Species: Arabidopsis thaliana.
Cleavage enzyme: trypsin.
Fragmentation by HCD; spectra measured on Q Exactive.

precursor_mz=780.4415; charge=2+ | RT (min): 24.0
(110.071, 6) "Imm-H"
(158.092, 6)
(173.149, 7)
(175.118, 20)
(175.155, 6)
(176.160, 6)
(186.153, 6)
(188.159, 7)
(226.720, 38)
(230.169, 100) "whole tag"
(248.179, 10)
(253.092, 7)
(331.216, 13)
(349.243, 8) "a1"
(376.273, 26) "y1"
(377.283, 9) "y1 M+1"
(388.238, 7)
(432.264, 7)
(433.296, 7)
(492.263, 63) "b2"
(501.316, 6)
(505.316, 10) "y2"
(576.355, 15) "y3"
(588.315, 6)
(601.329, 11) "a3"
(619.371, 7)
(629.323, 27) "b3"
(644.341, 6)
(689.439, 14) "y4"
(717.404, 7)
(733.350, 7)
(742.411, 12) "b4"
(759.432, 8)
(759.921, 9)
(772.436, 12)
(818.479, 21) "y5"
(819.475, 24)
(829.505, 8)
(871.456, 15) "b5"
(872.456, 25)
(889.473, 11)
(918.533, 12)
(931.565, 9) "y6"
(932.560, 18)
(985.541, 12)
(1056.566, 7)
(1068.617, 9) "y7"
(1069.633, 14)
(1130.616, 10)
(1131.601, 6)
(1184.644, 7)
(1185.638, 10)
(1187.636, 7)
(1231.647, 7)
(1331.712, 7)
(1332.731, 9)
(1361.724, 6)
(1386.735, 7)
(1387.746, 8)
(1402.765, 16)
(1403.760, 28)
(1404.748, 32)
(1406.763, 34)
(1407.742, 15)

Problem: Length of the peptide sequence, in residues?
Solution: 9 residues in total.

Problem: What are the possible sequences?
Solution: [TMT6plex]-FDHIELAEK[TMT6plex] (99%)

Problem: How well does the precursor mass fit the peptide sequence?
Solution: -4.9 ppm, based on a calculated m/z of 780.4453.

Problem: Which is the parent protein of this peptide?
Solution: Heat shock 70 kDa protein 14 (HSP70-14, Q9S7C0), residues 725 to 733; number of other genes with the same peptide: 7.

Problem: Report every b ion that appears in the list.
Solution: b2, b3, b4 and b5.